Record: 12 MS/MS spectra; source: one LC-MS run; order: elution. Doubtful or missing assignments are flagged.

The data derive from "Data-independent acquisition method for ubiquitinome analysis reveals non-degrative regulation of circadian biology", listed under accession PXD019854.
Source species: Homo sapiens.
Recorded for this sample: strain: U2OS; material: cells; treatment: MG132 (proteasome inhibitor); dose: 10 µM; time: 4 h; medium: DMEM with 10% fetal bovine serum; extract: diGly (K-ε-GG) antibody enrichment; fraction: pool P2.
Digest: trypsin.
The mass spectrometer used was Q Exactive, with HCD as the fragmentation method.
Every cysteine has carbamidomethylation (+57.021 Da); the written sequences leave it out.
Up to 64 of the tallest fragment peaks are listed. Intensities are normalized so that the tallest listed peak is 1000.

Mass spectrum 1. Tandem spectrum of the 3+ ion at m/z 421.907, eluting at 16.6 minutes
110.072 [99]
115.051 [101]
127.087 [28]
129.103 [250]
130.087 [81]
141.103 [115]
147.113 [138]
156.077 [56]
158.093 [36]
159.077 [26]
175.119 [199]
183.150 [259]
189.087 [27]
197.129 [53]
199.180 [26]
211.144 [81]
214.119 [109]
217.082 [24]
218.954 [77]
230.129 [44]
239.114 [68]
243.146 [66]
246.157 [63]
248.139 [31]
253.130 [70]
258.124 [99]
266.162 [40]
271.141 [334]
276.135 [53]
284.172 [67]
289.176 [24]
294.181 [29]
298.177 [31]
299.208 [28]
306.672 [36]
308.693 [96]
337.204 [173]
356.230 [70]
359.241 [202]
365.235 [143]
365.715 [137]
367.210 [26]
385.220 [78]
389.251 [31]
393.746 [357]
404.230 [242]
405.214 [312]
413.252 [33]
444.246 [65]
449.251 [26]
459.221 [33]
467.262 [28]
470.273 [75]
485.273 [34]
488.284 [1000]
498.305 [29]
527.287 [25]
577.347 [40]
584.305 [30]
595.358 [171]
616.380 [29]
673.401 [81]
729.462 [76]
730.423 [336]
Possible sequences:
- PLSEK(gg)PITHK [98%]
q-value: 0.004; Measured neutral mass: 1262.699 Da
Fragment matches: imm H (110.072); y1-H2O+ (129.103); y1-NH3+ (130.087); y1+ (147.113); a2+ (183.150); b2+ (211.144); y2-H2O+ (266.162); y2+ (284.172); y5-H2O++ (289.176); b3+ (298.177); y3-H2O+ (367.210); y3+ (385.220); y4+ (498.305); y8++ (527.287); y5-H2O+ (577.347); y5+ (595.358)

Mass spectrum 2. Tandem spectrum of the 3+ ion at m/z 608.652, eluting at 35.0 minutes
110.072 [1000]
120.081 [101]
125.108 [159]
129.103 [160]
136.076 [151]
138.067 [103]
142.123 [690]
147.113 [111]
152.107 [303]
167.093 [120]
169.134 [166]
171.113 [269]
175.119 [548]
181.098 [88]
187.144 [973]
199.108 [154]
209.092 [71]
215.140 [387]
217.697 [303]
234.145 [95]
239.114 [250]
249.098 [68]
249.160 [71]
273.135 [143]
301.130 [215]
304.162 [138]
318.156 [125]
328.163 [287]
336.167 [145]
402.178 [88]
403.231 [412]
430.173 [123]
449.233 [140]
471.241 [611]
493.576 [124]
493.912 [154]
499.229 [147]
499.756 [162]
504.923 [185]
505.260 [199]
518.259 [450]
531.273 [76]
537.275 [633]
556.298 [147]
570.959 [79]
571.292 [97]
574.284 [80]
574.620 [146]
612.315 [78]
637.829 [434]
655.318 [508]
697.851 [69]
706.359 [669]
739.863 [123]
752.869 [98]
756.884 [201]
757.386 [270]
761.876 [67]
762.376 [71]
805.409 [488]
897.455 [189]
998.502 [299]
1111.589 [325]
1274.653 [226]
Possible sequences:
- LTPTHYLTK(gg)HDVER [99%]
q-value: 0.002; Measured neutral mass: 1822.934 Da
Fragment matches: imm H (110.072); imm Y (136.076); int. TP-CO (171.113); y1+ (175.119); int. TP-H2O (181.098); a2+ (187.144); int. TP (199.108); b2+ (215.140); int. TH (239.114); int. HY-CO (273.135); int. HY (301.130); y2+ (304.162); int. PTH-H2O (318.156); y5++ (328.163); int. PTH (336.167); int. THY (402.178); y3+ (403.231); y6++ (449.233); int. PTHY (499.229); y7++ (499.756); y11+++ (504.923); y11+++ M+1 (505.260); y4+ (518.259); y12+++ (537.275); y8++ (556.298); y13+++ (570.959); y13+++ M+1 (571.292); int. PTHYL (612.315); y9++ (637.829); y5+ (655.318); y10-NH3++ (697.851); y10++ (706.359); y11++ (756.884); y11++ M+1 (757.386); y12++ (805.409); y6+ (897.455); y7+ (998.502); y8+ (1111.589); y9+ (1274.653)

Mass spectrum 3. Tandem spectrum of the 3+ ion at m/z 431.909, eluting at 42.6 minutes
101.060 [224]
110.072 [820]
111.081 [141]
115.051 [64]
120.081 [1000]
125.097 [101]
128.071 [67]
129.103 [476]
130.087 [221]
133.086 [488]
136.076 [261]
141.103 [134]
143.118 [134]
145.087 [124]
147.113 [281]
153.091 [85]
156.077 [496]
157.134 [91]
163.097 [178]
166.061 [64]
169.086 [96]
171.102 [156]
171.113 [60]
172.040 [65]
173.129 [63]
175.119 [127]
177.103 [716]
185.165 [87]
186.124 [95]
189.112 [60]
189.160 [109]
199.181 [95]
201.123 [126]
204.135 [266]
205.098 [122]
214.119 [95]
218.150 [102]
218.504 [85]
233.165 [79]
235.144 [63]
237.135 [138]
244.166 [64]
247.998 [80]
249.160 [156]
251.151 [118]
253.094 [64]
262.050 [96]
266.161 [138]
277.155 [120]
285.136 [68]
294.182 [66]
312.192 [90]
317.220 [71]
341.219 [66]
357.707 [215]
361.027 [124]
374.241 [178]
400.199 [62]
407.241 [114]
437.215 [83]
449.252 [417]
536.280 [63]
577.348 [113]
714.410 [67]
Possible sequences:
- GFIYVHKPPVH [99%]
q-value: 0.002; Measured neutral mass: 1292.705 Da
Fragment matches: imm H (110.072); imm F (120.081); imm Y (136.076); y1+ (156.077); a2+ (177.103); b2+ (205.098); y2-H2O+ (237.135); int. PPV (294.182); y6++ (357.707); int. YVH (400.199); y7++ (407.241); y4+ (449.252); y5+ (577.348); y6+ (714.410)

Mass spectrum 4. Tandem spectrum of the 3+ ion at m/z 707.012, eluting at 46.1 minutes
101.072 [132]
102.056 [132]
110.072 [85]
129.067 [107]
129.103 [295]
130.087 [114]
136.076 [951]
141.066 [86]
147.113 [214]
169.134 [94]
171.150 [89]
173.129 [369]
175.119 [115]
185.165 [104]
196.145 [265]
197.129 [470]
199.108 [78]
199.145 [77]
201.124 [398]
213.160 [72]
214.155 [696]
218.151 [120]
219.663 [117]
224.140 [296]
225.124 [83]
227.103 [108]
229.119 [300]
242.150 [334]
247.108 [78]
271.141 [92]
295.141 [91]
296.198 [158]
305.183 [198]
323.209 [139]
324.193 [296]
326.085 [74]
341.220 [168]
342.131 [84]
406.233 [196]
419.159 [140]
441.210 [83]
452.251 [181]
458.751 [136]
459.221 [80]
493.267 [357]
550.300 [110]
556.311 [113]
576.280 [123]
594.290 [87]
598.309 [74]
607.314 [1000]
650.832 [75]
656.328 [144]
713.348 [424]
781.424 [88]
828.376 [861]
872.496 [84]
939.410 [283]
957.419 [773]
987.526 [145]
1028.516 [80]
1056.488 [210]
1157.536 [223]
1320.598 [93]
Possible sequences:
- QLVESK(gg)YTVEN(deam)GYSTSAK [90%]
Measured neutral mass: 2118.014 Da
Fragment matches: a1+ (101.072); imm E (102.056); y1-H2O+ (129.103); y1-NH3+ (130.087); imm Y (136.076); y1+ (147.113); int. LV-CO (185.165); y2-NH3+ (201.124); int. LV (213.160); a2+ (214.155); y2+ (218.151); b2-H2O+ (224.140); b2-NH3+ (225.124); int. VE (229.119); b2+ (242.150); y3+ (305.183); b3-H2O+ (323.209); b3-NH3+ (324.193); b3+ (341.220); y4+ (406.233); int. ESK(gg)-H2O (441.210); b4-H2O+ (452.251); int. ESK(gg) (459.221); y5+ (493.267); int. SK(gg)YT (594.290); y6+ (656.328); y7+ (713.348); b6-H2O+ (781.424); y8+ (828.376); y9-H2O+ (939.410); y9+ (957.419); y10+ (1056.488); y11+ (1157.536); y12+ (1320.598)

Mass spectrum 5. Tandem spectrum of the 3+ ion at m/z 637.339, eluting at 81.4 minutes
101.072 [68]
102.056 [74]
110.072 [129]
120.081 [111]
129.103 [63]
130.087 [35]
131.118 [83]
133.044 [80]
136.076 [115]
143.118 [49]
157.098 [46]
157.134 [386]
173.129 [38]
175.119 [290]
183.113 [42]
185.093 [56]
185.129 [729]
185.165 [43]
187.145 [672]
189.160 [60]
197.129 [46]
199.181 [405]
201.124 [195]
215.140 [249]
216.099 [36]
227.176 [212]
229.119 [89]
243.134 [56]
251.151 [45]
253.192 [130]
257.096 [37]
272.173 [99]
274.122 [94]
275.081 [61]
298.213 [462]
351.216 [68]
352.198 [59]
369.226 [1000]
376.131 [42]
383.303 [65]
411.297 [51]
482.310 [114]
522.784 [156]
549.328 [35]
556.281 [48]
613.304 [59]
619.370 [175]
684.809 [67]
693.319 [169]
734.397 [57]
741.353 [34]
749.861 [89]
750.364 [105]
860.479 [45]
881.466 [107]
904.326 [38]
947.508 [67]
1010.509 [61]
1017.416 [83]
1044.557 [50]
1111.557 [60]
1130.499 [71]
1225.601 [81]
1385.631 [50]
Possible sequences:
- LALIICNTEFDHLPPR as its M+1 isotope [99%]
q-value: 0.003; Measured neutral mass: 1908.995 Da (M+1 peak)
Fragment matches: imm E (102.056); imm H (110.072); imm F (120.081); imm C(cam) (133.044); a2+ (157.134); y1+ (175.119); b2+ (185.129); int. LI-CO (199.181); int. NT (216.099); int. LI (227.176); int. HL (251.151); y2+ (272.173); int. IC (274.122); int. CN (275.081); b3+ (298.213); y3-H2O+ (351.216); y3-NH3+ (352.198); y3+ (369.226); int. CNT (376.131); a4+ (383.303); b4+ (411.297); y4+ (482.310); y9++ (556.281); y10++ (613.304); y5+ (619.370); y11-NH3++ (684.809); y11++ (693.319); y6+ (734.397); y12-NH3++ (741.353); y12++ (749.861); y12++ M+1 (750.364); y7+ (881.466); y8+ (1010.509); y9+ (1111.557); y10+ (1225.601); y11+ (1385.631)

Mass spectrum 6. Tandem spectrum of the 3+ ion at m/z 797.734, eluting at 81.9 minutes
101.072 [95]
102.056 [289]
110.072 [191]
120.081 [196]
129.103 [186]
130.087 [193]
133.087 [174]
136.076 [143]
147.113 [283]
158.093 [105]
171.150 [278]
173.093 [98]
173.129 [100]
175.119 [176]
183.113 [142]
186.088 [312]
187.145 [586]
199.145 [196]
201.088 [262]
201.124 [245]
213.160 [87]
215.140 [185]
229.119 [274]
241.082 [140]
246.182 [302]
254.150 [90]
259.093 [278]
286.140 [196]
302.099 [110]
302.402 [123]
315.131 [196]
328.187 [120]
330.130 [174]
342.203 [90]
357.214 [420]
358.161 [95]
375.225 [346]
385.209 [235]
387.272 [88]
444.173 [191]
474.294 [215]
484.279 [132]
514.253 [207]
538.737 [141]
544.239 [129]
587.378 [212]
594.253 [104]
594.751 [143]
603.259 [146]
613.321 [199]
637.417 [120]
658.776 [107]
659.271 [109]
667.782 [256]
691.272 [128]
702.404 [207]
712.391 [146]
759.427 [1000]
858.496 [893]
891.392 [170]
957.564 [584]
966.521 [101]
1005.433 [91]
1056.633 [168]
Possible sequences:
- N(deam)GEK(gg)M(ox)SINAEEVVVGDLVEVK as its M+1 isotope [90%]
Measured neutral mass: 2390.180 Da (M+1 peak)
Fragment matches: imm E (102.056); y1-H2O+ (129.103); y1-NH3+ (130.087); y1+ (147.113); int. NA-CO (158.093); int. VV-CO (171.150); int. AE-CO (173.093); int. SI-CO (173.129); int. SI-H2O (183.113); int. NA (186.088); int. VV (199.145); int. AE (201.088); int. SI (201.124); int. LV (213.160); int. EV (229.119); int. EE-H2O (241.082); y2+ (246.182); int. EE (259.093); int. GDL (286.140); b3+ (302.099); int. NAE (315.131); int. EVV (328.187); int. AEE (330.130); int. LVE (342.203); y3-H2O+ (357.214); int. EEV (358.161); y3+ (375.225); int. VGDL (385.209); int. NAEE (444.173); y4+ (474.294); b9++ (538.737); b4+ (544.239); y5+ (587.378); b10-H2O++ (594.253); b10-NH3++ (594.751); b10++ (603.259); b11-H2O++ (658.776); b11-NH3++ (659.271); b11++ (667.782); b5+ (691.272); y6+ (702.404); y7+ (759.427); y8+ (858.496); b7+ (891.392); y9+ (957.564); b8+ (1005.433); y10+ (1056.633)

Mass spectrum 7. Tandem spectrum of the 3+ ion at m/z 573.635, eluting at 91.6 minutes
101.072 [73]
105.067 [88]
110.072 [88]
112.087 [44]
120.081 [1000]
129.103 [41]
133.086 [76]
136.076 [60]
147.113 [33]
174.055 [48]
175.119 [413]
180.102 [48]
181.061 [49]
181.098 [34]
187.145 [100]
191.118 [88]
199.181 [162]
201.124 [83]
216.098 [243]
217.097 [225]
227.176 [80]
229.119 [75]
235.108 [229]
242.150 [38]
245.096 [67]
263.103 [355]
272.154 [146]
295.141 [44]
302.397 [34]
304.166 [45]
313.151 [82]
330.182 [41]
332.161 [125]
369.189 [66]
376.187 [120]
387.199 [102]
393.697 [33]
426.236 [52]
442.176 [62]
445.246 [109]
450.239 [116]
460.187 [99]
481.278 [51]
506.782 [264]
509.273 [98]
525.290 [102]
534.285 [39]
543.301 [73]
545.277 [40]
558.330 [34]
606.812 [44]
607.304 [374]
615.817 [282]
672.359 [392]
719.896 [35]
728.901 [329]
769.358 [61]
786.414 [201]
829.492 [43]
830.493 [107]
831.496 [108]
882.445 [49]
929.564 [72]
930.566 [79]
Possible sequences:
- FDLLW(diox)LIQDRPDR [90%]
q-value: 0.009; Measured neutral mass: 1717.883 Da
Fragment matches: imm Q (101.072); imm R-NH3 (112.087); imm F (120.081); y1+ (175.119); int. LL-CO (199.181); int. DL-CO (201.124); int. LL (227.176); int. DL (229.119); a2+ (235.108); int. IQ (242.150); b2-H2O+ (245.096); b2+ (263.103); y4++ (272.154); int. LW(diox)-CO (304.166); int. LW(diox) (332.161); y3-H2O+ (369.189); b3+ (376.187); y3+ (387.199); y6++ (393.697); int. LLW(diox) (445.246); y7++ (450.239); y8++ (506.782); y4-H2O+ (525.290); y4+ (543.301); int. LLW(diox)L (558.330); y9-H2O++ (606.812); y9-NH3++ (607.304); y9++ (615.817); y10++ (672.359); y11-H2O++ (719.896); y11++ (728.901); y6-NH3+ (769.358); y12++ (786.414); y7-NH3+ (882.445)

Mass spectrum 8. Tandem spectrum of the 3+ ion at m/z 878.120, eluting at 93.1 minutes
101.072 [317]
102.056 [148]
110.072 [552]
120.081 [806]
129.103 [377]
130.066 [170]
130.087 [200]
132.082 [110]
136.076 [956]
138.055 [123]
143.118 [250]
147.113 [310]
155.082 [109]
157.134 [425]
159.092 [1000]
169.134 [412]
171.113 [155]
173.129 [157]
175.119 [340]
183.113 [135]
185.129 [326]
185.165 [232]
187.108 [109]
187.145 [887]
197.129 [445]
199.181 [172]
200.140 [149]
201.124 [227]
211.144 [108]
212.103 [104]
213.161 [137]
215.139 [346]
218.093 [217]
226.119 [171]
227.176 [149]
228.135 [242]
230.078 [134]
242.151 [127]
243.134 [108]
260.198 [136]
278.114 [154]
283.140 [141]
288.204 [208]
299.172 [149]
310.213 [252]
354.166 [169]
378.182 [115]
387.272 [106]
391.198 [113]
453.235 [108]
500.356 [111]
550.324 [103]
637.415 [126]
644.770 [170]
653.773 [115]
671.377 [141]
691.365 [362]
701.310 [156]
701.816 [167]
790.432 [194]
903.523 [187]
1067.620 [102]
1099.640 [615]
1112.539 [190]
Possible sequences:
- AM(ox)ESHK(gg)DEFTIIPVLVGALSESK as its M+1 isotope [75%]
- AMESH(ox)K(gg)DEFTIIPVLVGALSESK as its M+1 isotope [5%]
The fragments leave the site open.
Measured neutral mass: 2631.338 Da (M+1 peak)
Fragment matches under the best match: imm E (102.056); imm H (110.072); imm F (120.081); y1-H2O+ (129.103); y1-NH3+ (130.087); y1+ (147.113); b2-CH4SO+ (155.082); int. VGA (228.135); int. GAL (242.151); int. IPV (310.213); y11++ (550.324); b10-H2O++ (644.770); b10++ (653.773); y7+ (691.365); b11-H2O++ (701.310); b11-H2O++ M+1 (701.816); y8+ (790.432); y9+ (903.523); y11+ (1099.640)

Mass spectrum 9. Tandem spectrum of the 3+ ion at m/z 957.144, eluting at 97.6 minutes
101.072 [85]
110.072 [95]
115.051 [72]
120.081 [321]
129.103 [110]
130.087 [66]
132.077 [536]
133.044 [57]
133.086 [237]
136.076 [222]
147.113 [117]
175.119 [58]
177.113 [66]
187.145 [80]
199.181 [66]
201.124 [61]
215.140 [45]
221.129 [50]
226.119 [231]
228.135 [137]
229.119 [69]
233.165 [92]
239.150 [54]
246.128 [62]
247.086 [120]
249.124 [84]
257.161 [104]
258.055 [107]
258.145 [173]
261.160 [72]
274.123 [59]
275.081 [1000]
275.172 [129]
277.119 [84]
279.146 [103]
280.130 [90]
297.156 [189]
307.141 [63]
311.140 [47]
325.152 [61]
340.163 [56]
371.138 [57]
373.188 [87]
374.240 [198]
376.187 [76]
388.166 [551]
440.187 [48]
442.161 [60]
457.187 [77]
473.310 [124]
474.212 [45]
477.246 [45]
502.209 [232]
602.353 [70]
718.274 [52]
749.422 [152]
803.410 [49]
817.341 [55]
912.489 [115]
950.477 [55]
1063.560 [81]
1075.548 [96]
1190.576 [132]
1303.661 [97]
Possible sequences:
- NCLNPQFSK(gg)TFIIDYYFEVVQK as its M+2 isotope [98%]
Measured neutral mass: 2868.410 Da (M+2 peak)
Fragment matches: imm Q (101.072); imm F (120.081); y1-H2O+ (129.103); y1-NH3+ (130.087); imm C(cam) (133.044); imm Y (136.076); y1+ (147.113); int. ID-CO (201.124); int. TF-CO (221.129); int. PQ (226.119); int. LN (228.135); int. ID (229.119); int. FI-CO (233.165); int. CL-CO (246.128); a2+ (247.086); int. TF (249.124); y2-H2O+ (257.161); b2-NH3+ (258.055); y2-NH3+ (258.145); int. FI (261.160); int. CL (274.123); b2+ (275.081); y2+ (275.172); int. FE (277.119); int. YF (311.140); int. NPQ (340.163); b3-NH3+ (371.138); int. PQF (373.188); y3+ (374.240); int. FEV (376.187); b3+ (388.166); int. DYY (442.161); y4+ (473.310); a4+ (474.212); int. FSK(gg) (477.246); b4+ (502.209); y5+ (602.353); y6+ (749.422); int. PQFSK(gg)T (803.410); y7+ (912.489); prec-H2O+++ (950.477); y8+ (1075.548); y9+ (1190.576); y10+ (1303.661)

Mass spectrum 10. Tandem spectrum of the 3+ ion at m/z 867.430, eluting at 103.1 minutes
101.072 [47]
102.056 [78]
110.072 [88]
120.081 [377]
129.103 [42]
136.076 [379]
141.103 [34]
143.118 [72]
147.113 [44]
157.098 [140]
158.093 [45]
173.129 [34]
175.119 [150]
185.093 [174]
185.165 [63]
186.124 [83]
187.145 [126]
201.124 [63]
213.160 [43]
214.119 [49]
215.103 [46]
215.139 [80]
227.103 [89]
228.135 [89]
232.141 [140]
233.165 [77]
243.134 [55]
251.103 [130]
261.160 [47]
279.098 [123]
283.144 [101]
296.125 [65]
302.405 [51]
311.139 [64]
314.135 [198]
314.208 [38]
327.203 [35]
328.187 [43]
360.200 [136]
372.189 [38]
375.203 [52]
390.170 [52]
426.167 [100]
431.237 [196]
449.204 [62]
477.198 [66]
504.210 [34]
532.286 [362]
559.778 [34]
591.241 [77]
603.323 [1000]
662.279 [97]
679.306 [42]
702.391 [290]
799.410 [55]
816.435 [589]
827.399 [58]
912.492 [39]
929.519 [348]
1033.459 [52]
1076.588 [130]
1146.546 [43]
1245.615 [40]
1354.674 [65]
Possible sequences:
- SPEYNAK(gg)ELVDYFLNVATAQGR as its M+1 isotope [99%]
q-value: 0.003; Measured neutral mass: 2599.268 Da (M+1 peak)
Fragment matches: imm Q (101.072); imm E (102.056); imm F (120.081); imm Y (136.076); a2+ (157.098); y1-NH3+ (158.093); y1+ (175.119); b2+ (185.093); int. LV-CO (185.165); int. NV-CO (186.124); int. LV (213.160); int. NV (214.119); int. VD (215.103); int. EL-CO (215.139); int. PE (227.103); int. LN (228.135); y2+ (232.141); int. FL-CO (233.165); int. EL (243.134); int. DY-CO (251.103); int. FL (261.160); int. DY (279.098); int. YF-CO (283.144); b3-H2O+ (296.125); int. YF (311.139); b3+ (314.135); int. LNV (327.203); int. LVD (328.187); y3+ (360.200); int. K(gg)E (372.189); int. FLN (375.203); int. PEY (390.170); int. DYF (426.167); y4+ (431.237); a4+ (449.204); b4+ (477.198); int. PEYN (504.210); y5+ (532.286); b5+ (591.241); y6+ (603.323); b6+ (662.279); y7+ (702.391); y8-NH3+ (799.410); y8+ (816.435); y9-NH3+ (912.492); y9+ (929.519); b8+ (1033.459); y10+ (1076.588); b9+ (1146.546); b10+ (1245.615); y12+ (1354.674)

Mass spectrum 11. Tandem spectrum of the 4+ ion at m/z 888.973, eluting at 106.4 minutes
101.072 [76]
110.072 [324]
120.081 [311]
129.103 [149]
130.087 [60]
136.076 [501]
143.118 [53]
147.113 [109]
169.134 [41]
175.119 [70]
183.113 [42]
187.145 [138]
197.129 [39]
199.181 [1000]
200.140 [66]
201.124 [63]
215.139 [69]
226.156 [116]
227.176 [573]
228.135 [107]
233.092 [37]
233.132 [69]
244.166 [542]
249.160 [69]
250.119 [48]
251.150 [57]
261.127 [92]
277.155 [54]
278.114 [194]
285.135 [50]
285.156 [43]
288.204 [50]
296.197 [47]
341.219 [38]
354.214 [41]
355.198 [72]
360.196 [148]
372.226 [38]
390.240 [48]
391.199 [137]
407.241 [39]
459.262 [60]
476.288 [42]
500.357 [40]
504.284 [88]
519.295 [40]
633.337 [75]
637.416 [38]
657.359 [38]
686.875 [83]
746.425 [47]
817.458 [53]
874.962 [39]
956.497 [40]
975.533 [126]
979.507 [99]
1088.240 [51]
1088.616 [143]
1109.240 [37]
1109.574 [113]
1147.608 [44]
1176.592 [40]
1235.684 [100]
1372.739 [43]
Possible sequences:
- ILYNLGLVHLTM(ox)QQYASAFHFLSAAINFQPK as its M+1 isotope [95%]
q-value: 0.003; Measured neutral mass: 3551.863 Da (M+1 peak)
Fragment matches: imm Q (101.072); imm H (110.072); imm F (120.081); y1-H2O+ (129.103); y1-NH3+ (130.087); imm Y (136.076); y1+ (147.113); int. LS-H2O (183.113); int. LT-CO (187.145); int. LT-H2O (197.129); a2+ (199.181); int. NL-CO (200.140); int. LS (201.124); int. LT (215.139); y2-H2O+ (226.156); b2+ (227.176); int. NL (228.135); y2+ (244.166); int. LY-CO (249.160); int. YN-CO (250.119); int. HL (251.150); int. LY (277.155); int. YN (278.114); int. FH (285.135); int. NLG (285.156); y3-H2O+ (354.214); y3-NH3+ (355.198); y3+ (372.226); b3+ (390.240); int. LYN (391.199); int. GLVH (407.241); a4+ (476.288); b4+ (504.284); y4+ (519.295); y5+ (633.337); b6-NH3+ (657.359); y12++ (686.875); y6+ (746.425); y7+ (817.458); y16++ (874.962); y17++ (956.497); y9+ (975.533); y10+ (1088.616); y29+++ (1109.240); y29+++ M+1 (1109.574); y11+ (1235.684); y12+ (1372.739)

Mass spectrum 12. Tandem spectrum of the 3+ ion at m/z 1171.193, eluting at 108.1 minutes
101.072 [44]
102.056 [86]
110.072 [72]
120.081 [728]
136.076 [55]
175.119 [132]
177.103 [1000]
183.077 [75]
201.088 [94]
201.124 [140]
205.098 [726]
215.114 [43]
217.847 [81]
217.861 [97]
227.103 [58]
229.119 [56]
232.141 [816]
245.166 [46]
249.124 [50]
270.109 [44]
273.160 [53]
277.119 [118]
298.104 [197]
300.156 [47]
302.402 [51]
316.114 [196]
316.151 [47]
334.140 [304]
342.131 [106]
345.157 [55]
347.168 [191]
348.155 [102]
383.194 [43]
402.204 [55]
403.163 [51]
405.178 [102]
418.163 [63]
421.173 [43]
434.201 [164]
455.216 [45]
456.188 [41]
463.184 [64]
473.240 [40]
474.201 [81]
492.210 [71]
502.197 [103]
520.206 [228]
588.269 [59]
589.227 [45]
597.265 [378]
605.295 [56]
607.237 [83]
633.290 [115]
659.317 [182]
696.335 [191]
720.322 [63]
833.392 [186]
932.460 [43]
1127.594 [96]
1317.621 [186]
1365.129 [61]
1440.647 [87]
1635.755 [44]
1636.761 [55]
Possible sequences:
- GFEADISPEDLFNM(ox)FFGGGFPSSNVHVYSN(deam)GR [98%]
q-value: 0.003; Measured neutral mass: 3510.557 Da
Fragment matches: imm E (102.056); imm H (110.072); imm F (120.081); imm Y (136.076); y1+ (175.119); a2+ (177.103); int. EA-H2O (183.077); int. EA (201.088); int. IS (201.124); b2+ (205.098); y2-NH3+ (215.114); int. PE (227.103); int. DI (229.119); y2+ (232.141); int. FE-CO (249.124); int. FE (277.119); int. EAD-H2O (298.104); int. ADI (300.156); int. EAD (316.114); int. DIS (316.151); b3+ (334.140); int. PED (342.131); y3+ (347.168); int. FEA (348.155); b4+ (405.178); y4+ (434.201); int. PEDL (455.216); int. FEAD (463.184); a5+ (492.210); b5-H2O+ (502.197); b5+ (520.206); y5+ (597.265); a6+ (605.295); b6+ (633.290); y12++ (659.317); y6+ (696.335); b7+ (720.322); y7+ (833.392); y8+ (932.460); y12+ (1317.621); y16+ (1635.755); y16+ M+1 (1636.761)